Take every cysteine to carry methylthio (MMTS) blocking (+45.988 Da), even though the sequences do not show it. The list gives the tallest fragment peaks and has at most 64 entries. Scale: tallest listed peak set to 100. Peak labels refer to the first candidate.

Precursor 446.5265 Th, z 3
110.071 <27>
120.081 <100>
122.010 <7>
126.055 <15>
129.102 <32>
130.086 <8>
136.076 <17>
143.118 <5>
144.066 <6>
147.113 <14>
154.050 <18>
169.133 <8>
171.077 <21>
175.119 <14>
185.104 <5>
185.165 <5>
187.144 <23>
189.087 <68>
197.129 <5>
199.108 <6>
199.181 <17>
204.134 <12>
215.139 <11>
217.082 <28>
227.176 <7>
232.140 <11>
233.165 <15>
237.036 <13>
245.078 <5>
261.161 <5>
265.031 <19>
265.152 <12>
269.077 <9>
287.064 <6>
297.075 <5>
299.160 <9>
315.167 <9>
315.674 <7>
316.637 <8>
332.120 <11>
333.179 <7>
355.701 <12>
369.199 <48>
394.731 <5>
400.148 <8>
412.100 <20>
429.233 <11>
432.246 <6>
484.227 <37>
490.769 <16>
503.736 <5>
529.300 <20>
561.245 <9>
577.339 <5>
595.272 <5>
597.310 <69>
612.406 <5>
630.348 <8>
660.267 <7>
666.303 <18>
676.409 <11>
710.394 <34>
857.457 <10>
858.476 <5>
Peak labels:
immonium H 110.07
immonium F 120.08
y1 175.12
y3^2+ 185.10
a2 189.09
int(IL-CO) 199.18
b2 217.08
int(IL) 227.18
y2 232.14
int(FI-CO) 233.17
int(DC-CO) 237.04
int(ED) 245.08
int(FI) 261.16
int(DC) 265.03
int(CF-CO) 269.08
int(CF) 297.08
y5^2+ 299.16
y6^2+ 355.70
y3 369.20
int(DCF) 412.10
y7^2+ 429.23
y4 484.23
y8^2+ 503.74
y9^2+ 561.25
y5 597.31
y6 710.39
y7 857.46
Interpretation: SEDCFILDHGR (secure, 99%)
PTMs: only the fixed ones
Chemical formula: C55H84N16O19S2
Theoretical neutral mass: 1336.5540 Da
Mass error: +2.7 ppm
Bonds covered: 9 of 10
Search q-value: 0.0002
From protein: Gelsolin (Gsn, Q68FP1)
Position in protein: 326-336
Species: Rattus norvegicus
Precursor neutral mass: 1336.558 Da
Order taken from the database: S1-E2

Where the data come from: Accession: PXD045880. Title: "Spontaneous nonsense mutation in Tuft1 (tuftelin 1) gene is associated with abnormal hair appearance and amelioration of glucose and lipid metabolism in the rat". Sample: Rattus norvegicus. Sample conditions: strain: BXH6 recombinant inbred; material: liver; genotype: wild type. Protein digestion was performed with trypsin. The measurements used Orbitrap Exploris 480 as the mass spectrometer and HCD for fragmentation.